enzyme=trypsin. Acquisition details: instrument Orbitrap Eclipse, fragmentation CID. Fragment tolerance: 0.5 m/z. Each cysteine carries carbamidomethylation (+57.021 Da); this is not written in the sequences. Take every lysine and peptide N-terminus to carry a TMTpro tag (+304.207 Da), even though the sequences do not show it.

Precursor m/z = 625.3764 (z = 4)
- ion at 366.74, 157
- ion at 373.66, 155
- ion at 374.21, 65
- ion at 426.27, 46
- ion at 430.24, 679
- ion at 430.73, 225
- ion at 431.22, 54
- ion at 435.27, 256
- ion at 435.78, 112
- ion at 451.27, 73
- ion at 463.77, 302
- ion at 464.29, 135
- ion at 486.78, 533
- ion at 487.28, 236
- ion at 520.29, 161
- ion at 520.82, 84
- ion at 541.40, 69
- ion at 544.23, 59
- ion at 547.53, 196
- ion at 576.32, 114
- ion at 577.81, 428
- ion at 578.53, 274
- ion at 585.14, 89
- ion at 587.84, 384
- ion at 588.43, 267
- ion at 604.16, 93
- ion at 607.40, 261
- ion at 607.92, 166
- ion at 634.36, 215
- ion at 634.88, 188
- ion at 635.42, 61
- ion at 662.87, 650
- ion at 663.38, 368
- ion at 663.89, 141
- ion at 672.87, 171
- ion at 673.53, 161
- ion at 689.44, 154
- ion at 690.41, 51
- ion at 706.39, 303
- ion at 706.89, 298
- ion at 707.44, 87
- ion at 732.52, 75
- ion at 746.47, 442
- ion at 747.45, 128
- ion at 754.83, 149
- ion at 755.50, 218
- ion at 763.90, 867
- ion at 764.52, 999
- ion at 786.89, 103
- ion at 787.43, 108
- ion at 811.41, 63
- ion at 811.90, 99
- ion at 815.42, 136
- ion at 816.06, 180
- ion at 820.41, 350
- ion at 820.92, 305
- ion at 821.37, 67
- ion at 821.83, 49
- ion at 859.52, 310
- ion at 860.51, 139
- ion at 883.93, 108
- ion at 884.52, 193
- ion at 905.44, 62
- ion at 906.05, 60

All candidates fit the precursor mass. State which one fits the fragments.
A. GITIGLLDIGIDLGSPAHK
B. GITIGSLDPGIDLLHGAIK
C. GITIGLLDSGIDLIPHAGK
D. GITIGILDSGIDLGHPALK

D fits best. For the b and y ions, the match counts are 13 for A, 8 for B, 17 for C and 22 for D.

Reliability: high, 99%
Peak annotations: 763.90: y12++; 662.87: y10++; 746.47: b5; 577.81: y8++; 587.84: b9++; 820.41: y13++; 859.52: b6; 706.39: y11++; 463.77: y6++; 634.36: y9++; 672.87: b11++; 689.44: b4; 860.51: b6 iso1; 815.42: b14++; 747.45: b5 iso1; 576.32: b3; 883.93: b15++; 786.89: b13++; 732.52: y4; 451.27: y1; 905.44: y15++; 690.41: b4 iso1